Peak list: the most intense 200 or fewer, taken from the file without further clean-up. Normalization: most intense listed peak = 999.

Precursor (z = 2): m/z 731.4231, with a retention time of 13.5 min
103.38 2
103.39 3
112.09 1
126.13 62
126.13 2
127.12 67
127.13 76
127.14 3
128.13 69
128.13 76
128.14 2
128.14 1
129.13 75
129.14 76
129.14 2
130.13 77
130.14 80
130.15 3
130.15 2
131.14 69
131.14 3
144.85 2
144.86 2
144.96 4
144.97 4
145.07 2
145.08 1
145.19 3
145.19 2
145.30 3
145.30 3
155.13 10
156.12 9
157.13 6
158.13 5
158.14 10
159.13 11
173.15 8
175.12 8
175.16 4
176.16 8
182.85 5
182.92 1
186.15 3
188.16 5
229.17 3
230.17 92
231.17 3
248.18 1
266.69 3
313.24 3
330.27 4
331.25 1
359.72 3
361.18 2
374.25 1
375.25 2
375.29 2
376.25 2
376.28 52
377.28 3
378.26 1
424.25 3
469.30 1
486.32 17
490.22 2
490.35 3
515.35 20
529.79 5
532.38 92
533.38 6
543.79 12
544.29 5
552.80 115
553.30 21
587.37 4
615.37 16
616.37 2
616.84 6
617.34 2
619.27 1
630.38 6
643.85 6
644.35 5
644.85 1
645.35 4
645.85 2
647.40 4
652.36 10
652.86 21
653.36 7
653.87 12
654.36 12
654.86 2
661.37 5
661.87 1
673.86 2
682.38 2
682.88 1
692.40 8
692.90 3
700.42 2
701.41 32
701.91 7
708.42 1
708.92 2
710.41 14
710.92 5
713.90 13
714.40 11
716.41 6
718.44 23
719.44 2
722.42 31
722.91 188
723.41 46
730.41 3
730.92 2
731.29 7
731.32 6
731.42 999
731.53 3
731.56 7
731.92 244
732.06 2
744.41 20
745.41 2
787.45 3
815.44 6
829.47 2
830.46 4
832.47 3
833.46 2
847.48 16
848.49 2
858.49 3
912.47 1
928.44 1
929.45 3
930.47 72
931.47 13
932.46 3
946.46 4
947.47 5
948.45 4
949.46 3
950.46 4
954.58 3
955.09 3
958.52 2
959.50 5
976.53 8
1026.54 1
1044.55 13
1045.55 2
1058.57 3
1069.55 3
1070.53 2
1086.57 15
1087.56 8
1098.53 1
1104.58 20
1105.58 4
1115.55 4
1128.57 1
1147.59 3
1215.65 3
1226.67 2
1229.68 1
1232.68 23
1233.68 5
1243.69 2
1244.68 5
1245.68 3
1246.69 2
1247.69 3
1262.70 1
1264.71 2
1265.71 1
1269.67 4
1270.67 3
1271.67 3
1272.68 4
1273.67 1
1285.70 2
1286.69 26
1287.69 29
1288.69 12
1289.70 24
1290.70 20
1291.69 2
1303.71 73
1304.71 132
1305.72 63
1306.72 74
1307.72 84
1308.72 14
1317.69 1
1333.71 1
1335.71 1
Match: [TMT6plex]-KQEEADRK[TMT6plex]
Match confidence: high
Mods: a TMT 6/10/11-plex tag on the N-terminus and a TMT 6/10/11-plex tag on K8; Chemical formula: C56[13C]8H110N16[15N]2O20; Calculated mass: 1460.8353 Da; Intensity explained: 74%; Cleavages seen: 7 of 7; From protein: Non-muscle caldesmon (Cald1, Q62736); Position in protein: 326-333; Protein's organism: Rattus norvegicus; Precursor neutral mass: 1460.832 Da; Residues whose order the peaks leave open: none
What each peak is:
prec^2 731.42
prec^2 M+1 731.92
prec-NH3^2 722.91
y7^2 552.80
y2 532.38
tag ion 230.17
tag reporter 130.14
tag reporter 130.13
tag reporter 129.14
tag reporter 128.13
tag reporter 127.13
tag reporter 129.13
b6 930.47
tag reporter 131.14
tag reporter 128.13
tag reporter 127.12
tag reporter 126.13
y1 376.28
prec-NH3^2 M+1 723.41
y4-NH3 701.41
prec-H2O^2 722.42
y4 718.44
y7^2 M+1 553.30
b4 744.41
y2-NH3 515.35
y7 1104.58
b2 486.32
b3 615.37
y5 847.48
b7 1086.57
b6 M+1 931.47
b7^2 543.79
y6 976.53
y7-NH3 1087.56
a4 716.41
b5 815.44
y3-NH3 630.38
y2 M+1 533.38
b7^2 M+1 544.29
y6-NH3 959.50
y5-NH3 830.46
a3 587.37
a1 330.27
y7 M+1 1105.58
y3 647.40
a5 787.45
y1 M+1 377.28
y5^2 424.25
a7 1058.57
y4^2 359.72
b7-NH3 1069.55
tag reporter 131.14
tag ion M+1 231.17
tag reporter 130.15
tag reporter 127.14
b3 M+1 616.37
tag reporter 129.14
y4 M+1 719.44
y6-H2O 958.52
b4 M+1 745.41
y5 M+1 848.49
tag reporter 128.14
y5-H2O 829.47
tag reporter 126.13
tag reporter 130.15
tag reporter 128.14
imm R-NH3 112.09
b6-H2O 912.47
b2-NH3 469.30

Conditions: Sample species: Rattus norvegicus. The digesting enzyme was trypsin. Instrument = Q Exactive; fragmentation = HCD.